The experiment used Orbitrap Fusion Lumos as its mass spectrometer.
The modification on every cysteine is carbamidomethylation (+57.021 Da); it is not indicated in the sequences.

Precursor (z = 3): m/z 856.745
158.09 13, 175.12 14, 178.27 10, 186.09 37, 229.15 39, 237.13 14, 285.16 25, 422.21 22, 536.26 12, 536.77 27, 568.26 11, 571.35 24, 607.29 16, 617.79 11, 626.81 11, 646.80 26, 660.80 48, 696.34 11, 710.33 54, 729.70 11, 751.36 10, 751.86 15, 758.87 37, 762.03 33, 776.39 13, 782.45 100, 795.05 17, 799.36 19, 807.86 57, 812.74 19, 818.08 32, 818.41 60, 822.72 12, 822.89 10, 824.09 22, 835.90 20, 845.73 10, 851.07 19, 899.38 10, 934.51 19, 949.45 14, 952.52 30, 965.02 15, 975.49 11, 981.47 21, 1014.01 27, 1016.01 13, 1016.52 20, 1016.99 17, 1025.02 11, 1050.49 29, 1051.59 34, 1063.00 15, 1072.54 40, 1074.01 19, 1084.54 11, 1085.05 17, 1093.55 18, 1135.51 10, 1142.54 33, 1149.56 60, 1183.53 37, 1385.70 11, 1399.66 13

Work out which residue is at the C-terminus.
R, that is, arginine.

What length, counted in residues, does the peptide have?
It has 24 residues.

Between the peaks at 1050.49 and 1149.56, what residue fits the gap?
It works out to 99.07, which fits valine (V) (residue mass 99.07).

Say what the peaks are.
a2 at 158.09, y1 at 175.12, b2 at 186.09, int(VH) at 237.13, b3 at 285.16, b4 at 422.21, b5 at 536.26, y5 at 571.35, b6 at 607.29, b13++ at 660.80, b14++ at 710.33, b15-NH3++ at 751.36, b15-NH3++ M+1 at 751.86, y21+++ at 762.03, y7 at 782.45, y22+++ at 795.05, precursor-H3PO4+++ at 824.09, y15-H2O++ at 835.90, precursor-NH3+++ at 851.07, y8 at 949.45, y9-H3PO4 at 952.52, b10 at 981.47, y19++ at 1016.99, y20-H3PO4++ at 1025.02, y9 at 1050.49, y10-H3PO4 at 1051.59, y20++ at 1074.01, y21-H3PO4++ at 1093.55, y21++ at 1142.54, y10 at 1149.56, b12 at 1183.53, y12 at 1385.70

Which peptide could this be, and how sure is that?
NAVHNATTATSDHVVTS(+79.97)PNPLSVR [near certain, 98%]